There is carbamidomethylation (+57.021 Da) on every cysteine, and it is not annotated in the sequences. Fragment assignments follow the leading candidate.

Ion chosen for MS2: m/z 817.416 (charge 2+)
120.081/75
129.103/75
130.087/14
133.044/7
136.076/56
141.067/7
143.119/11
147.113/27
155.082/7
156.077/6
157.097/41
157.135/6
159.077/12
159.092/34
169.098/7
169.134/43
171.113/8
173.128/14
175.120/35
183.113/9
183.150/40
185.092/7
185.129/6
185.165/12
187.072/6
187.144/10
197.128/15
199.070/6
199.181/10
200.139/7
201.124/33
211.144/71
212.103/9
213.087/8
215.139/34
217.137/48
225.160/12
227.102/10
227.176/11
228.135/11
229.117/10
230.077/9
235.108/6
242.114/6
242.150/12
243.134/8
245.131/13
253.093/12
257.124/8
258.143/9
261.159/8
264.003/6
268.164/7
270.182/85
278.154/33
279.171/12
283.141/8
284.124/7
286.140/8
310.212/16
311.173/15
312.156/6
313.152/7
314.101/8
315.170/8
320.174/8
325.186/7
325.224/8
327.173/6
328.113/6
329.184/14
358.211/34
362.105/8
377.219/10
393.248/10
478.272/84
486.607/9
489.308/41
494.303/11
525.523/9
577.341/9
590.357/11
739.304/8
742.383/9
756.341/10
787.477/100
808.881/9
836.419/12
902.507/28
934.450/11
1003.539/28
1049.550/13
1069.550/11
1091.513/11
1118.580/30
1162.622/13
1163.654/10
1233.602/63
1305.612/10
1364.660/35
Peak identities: 147.11 is y1 +K, 278.15 is y2 +M, 377.22 is y3 +V, 478.27 is y4 +T, 577.34 is y5 +V, 787.48 is y7 +PL, 902.51 is y8 +D, 1003.54 is y9 +T, 1118.58 is y10 +D, 1233.60 is y11 +D, 1364.66 is y12 +M, 157.10 is b2 +GV, 270.18 is b3 +L, 130.09 is y1-17, 129.10 is a2, 310.21 is internal PLV, 362.11 is internal MDD
Candidates: {"GVLMDDTDPLVTVMK": "99%"}
Modifications: none; Calculated mass: 1632.8103 Da; Matched intensity: 36%; Protein match: 26S proteasome regulatory subunit 4 (PSMC1, P62191); Location: 161-175; Species: Homo sapiens; Observed mass: 1632.817 Da

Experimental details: Species of origin: Homo sapiens. Sample details: material: colon mucosa biopsy (sigmoid); clinical group: ulcerative colitis (non-inflamed tissue); method: nanoLC C18, Q Exactive Plus, positive DDA, label-free. How were the ions fragmented? By HCD.